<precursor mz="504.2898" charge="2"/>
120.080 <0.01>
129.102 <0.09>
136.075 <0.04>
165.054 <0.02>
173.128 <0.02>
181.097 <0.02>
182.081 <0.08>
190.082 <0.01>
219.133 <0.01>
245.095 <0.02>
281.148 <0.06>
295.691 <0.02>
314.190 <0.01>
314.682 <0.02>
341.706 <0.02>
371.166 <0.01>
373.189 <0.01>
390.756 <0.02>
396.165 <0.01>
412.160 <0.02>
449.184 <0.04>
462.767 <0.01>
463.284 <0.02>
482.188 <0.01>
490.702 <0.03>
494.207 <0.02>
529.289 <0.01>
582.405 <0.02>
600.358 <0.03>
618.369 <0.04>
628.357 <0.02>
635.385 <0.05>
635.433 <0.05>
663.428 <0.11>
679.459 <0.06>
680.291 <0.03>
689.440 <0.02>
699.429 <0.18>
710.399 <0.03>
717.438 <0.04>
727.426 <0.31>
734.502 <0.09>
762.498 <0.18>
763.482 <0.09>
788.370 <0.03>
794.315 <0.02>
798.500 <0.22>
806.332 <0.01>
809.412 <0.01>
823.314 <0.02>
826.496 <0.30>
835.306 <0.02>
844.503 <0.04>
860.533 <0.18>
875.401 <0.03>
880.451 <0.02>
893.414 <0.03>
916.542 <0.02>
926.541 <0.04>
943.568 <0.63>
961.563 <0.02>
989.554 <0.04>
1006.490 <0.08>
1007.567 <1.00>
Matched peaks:
182.081: y1 +Y
281.148: y2 +V
635.385: y5 +RVV
763.482: y6 +K
860.533: y7 +P
245.095: b2 +M[+15.9949]P
373.189: b3 +K
529.289: b4 +R
628.357: b5 +V
314.682: b5++
727.426: b6 +V
826.496: b7 +V
181.097: b2-CH4SO
663.428: b6-CH4SO
710.399: b6-NH3
762.498: b7-CH4SO
699.429: a6
798.500: a7
1007.567: parent
679.459: int PKRVVV
136.075: immonium Y
First choice: M[+15.9949]PKRVVVY (confidence 99%)
PTMs: oxidation on M1
Monoisotopic mass: 1006.5634 Da
Intensity explained: 63%
Bonds covered: 7 of 7
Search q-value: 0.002
Protein match: E3 ubiquitin-protein ligase HECTD3 (HECTD3, Q5T447)
Residues whose order the peaks leave open: none

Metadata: Sample details: organism: Homo sapiens infected with Mycobacterium bovis BCG; strain: THP-1; material: macrophage-like cells (PMA-differentiated); treatment: infection with BCG-GFP; extract: HLA class I-bound peptides (W6/32 immunoprecipitation); fraction: pooled even HPLC fractions. Sample preparation did not include digestion with a protease. MS used: Orbitrap Fusion Lumos.